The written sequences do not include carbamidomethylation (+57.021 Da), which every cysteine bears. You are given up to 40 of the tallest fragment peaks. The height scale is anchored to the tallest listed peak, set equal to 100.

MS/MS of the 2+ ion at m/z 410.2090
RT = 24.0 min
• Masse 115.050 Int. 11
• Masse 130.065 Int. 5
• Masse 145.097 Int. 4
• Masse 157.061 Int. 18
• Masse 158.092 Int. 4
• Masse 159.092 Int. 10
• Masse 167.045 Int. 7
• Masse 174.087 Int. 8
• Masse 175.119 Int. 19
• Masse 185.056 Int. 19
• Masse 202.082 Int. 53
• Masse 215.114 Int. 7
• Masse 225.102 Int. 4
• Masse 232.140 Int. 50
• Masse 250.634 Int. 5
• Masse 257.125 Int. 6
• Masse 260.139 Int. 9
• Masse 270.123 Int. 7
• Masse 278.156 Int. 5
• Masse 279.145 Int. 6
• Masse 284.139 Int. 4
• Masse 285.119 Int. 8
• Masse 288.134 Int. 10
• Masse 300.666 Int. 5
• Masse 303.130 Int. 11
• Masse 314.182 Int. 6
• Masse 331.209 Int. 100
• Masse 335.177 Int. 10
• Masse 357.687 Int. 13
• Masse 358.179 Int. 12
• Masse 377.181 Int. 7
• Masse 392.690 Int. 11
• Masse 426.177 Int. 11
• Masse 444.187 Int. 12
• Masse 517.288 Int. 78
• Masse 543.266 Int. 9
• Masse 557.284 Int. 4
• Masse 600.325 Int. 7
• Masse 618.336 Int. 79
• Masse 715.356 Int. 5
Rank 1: SNTWVGR
Confidence: almost certain, 99%
Formula: C35H54N12O11
Calculated monoisotopic mass: 818.4035 Da
Error: -0.1 ppm
Share of listed intensity explained: 80%
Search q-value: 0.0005
Protein match: Mrna export factor elf1 (A0A0F7SXJ0)
Protein positions: 844-850
Taxon: Phaffia rhodozyma
Measured neutral mass: 818.403 Da
Peak labels:
• Masse 115.050 Int. 11 "?"
• Masse 130.065 Int. 5 "?"
• Masse 145.097 Int. 4 "?"
• Masse 157.061 Int. 18 "?"
• Masse 158.092 Int. 4 "y1-NH3"
• Masse 159.092 Int. 10 "immonium W"
• Masse 167.045 Int. 7 "?"
• Masse 174.087 Int. 8 "a2"
• Masse 175.119 Int. 19 "y1"
• Masse 185.056 Int. 19 "b2-NH3"
• Masse 202.082 Int. 53 "b2"
• Masse 215.114 Int. 7 "y2-NH3"
• Masse 225.102 Int. 4 "?"
• Masse 232.140 Int. 50 "y2"
• Masse 250.634 Int. 5 "y4-NH3(2+)"
• Masse 257.125 Int. 6 "?"
• Masse 260.139 Int. 9 "internal TW-CO"
• Masse 270.123 Int. 7 "internal TW-H2O"
• Masse 278.156 Int. 5 "?"
• Masse 279.145 Int. 6 "?"
• Masse 284.139 Int. 4 "?"
• Masse 285.119 Int. 8 "b3-H2O"
• Masse 288.134 Int. 10 "internal TW"
• Masse 300.666 Int. 5 "y5-H2O(2+)"
• Masse 303.130 Int. 11 "b3"
• Masse 314.182 Int. 6 "y3-NH3"
• Masse 331.209 Int. 100 "y3"
• Masse 335.177 Int. 10 "?"
• Masse 357.687 Int. 13 "y6-H2O(2+)"
• Masse 358.179 Int. 12 "y6-NH3(2+)"
• Masse 377.181 Int. 7 "?"
• Masse 392.690 Int. 11 "?"
• Masse 426.177 Int. 11 "?"
• Masse 444.187 Int. 12 "?"
• Masse 517.288 Int. 78 "y4"
• Masse 543.266 Int. 9 "?"
• Masse 557.284 Int. 4 "?"
• Masse 600.325 Int. 7 "y5-H2O"
• Masse 618.336 Int. 79 "y5"
• Masse 715.356 Int. 5 "y6-NH3"

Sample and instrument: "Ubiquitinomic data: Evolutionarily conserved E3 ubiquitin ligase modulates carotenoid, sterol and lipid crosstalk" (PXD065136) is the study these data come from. Material from Phaffia rhodozyma was analysed. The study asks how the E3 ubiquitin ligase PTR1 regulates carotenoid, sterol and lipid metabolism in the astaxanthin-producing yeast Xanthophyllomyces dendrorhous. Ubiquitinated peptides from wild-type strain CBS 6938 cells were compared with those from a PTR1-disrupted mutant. Sample conditions: strain: CBS 6938; material: cells; time: 12 h culture; extract: K-ε-GG ubiquitin remnant peptide enrichment. Digestion protease: trypsin. For these measurements the instrument was Q Exactive HF-X and fragmentation was done by HCD.